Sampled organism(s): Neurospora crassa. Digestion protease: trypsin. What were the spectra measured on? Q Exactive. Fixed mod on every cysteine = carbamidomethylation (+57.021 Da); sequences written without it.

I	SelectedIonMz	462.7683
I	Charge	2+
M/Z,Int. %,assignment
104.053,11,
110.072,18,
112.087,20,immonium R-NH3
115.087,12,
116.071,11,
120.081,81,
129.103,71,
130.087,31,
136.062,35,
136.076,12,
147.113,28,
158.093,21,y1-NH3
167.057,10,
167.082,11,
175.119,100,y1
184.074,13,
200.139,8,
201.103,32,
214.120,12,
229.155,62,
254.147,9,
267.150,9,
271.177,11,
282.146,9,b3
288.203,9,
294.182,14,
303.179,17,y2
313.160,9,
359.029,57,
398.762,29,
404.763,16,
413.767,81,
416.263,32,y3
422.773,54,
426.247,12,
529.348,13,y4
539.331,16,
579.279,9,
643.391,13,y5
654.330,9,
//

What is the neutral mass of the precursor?
Multiplying (m/z − 1.00728) by 2 gives a neutral mass of 923.522 Da.

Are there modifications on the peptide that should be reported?
Yes. Reportable: cyclisation to pyroglutamate on the N-terminus.

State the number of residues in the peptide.
Length: 8 residues.

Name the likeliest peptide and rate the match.
(pyro)-QAVNILQR 0.99

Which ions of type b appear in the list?
b3.